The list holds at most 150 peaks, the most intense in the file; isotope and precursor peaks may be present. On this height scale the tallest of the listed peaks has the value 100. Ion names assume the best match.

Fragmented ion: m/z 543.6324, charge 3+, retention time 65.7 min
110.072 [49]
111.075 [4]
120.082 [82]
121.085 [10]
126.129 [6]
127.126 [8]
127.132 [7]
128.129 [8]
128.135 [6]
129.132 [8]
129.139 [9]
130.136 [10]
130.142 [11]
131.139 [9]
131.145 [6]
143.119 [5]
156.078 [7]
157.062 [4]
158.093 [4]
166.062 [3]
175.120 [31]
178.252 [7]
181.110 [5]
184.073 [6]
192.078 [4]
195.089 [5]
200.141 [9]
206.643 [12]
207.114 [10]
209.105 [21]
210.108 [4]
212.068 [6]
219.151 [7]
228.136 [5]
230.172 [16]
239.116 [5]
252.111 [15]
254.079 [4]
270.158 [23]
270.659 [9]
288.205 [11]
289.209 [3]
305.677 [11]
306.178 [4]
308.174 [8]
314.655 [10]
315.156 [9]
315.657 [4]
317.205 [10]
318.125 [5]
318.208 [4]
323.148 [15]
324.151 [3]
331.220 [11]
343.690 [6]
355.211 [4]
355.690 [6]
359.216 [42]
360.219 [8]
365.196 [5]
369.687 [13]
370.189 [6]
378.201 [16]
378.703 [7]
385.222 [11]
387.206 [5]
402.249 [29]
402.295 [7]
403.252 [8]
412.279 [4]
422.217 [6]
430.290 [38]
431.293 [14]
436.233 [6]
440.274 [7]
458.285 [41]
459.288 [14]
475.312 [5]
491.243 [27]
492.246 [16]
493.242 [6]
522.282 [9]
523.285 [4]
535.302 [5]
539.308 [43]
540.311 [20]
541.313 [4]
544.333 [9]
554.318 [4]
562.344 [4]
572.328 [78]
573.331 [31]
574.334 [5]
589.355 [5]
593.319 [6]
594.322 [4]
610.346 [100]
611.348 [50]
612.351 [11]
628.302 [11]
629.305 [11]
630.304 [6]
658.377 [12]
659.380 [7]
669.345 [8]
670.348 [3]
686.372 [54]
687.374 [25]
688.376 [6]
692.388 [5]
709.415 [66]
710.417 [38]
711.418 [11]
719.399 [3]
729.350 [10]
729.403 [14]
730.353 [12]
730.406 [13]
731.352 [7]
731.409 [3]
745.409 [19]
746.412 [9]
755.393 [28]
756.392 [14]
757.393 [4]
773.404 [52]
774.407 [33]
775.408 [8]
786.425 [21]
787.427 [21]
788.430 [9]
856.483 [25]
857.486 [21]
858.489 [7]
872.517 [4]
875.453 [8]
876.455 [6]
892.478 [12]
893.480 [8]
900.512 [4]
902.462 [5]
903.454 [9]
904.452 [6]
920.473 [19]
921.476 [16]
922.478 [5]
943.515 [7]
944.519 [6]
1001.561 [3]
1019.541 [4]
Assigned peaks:
175.120 → y1
288.205 → y2
402.249 → y3
539.308 → y4
270.158 → y4 2+
610.346 → y5
305.677 → y5 2+
709.415 → y6
355.211 → y6 2+
856.483 → y7
943.515 → y8
359.216 → b1
458.285 → b2
572.328 → b3
686.372 → b4
773.404 → b5
920.473 → b6
1019.541 → b7
158.093 → y1-NH3
385.222 → y3-NH3
522.282 → y4-NH3
593.319 → y5-NH3
692.388 → y6-NH3
440.274 → b2-H2O
554.318 → b3-H2O
669.345 → b4-NH3
755.393 → b5-H2O
902.462 → b6-H2O
903.454 → b6-NH3
331.220 → a1
430.290 → a2
658.377 → a4
745.409 → a5
892.478 → a6
181.110 → AH-CO internal
200.141 → NI-CO internal
209.105 → AH internal
228.136 → NI internal
252.111 → HN internal
308.174 → VAH internal
323.148 → AHN internal
365.196 → HNI internal
422.217 → VAHN internal
436.233 → AHNI internal
110.072 → immonium H
120.082 → immonium F
230.172 → cleaved tag
126.129 → reporter ion
127.126 → reporter ion
127.132 → reporter ion
128.129 → reporter ion
128.135 → reporter ion
129.132 → reporter ion
129.139 → reporter ion
130.136 → reporter ion
130.142 → reporter ion
131.139 → reporter ion
131.145 → reporter ion
111.075 → immonium H 13C
121.085 → immonium F 13C
210.108 → AH internal 13C
270.659 → y4 2+ 13C
289.209 → y2 13C
306.178 → y5 2+ 13C
324.151 → AHN internal 13C
360.219 → b1 13C
403.252 → y3 13C
431.293 → a2 13C
459.288 → b2 13C
523.285 → y4-NH3 13C
540.311 → y4 13C
541.313 → y4 13C2
573.331 → b3 13C
574.334 → b3 13C2
594.322 → y5-NH3 13C
611.348 → y5 13C
612.351 → y5 13C2
659.380 → a4 13C
670.348 → b4-NH3 13C
687.374 → b4 13C
688.376 → b4 13C2
710.417 → y6 13C
711.418 → y6 13C2
746.412 → a5 13C
756.392 → b5-H2O 13C
757.393 → b5-H2O 13C2
774.407 → b5 13C
775.408 → b5 13C2
857.486 → y7 13C
858.489 → y7 13C2
893.480 → a6 13C
904.452 → b6-NH3 13C
921.476 → b6 13C
922.478 → b6 13C2
944.519 → y8 13C
Best hit: (+229.16)-EVNNSFVAHNIR
ID confidence: 99%
Alternatives: n/a
Mass error: +7.4 ppm; Explained intensity: 78%; Cleavages seen: 11 of 11; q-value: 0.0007; Protein's organism: Desulfitobacterium hafniense; Neutral mass: 1627.875 Da

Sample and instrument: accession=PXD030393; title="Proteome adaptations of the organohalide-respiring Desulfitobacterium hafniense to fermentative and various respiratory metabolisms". Species sampled: Desulfitobacterium hafniense DCB-2. Experimental condition: strain: DCB-2; material: cells; extract: OFF-Gel peptide fraction; fraction: 10. The protein sample was treated with trypsin for digestion. The fragmentation method was HCD, and the measurements were made on Orbitrap Fusion Lumos.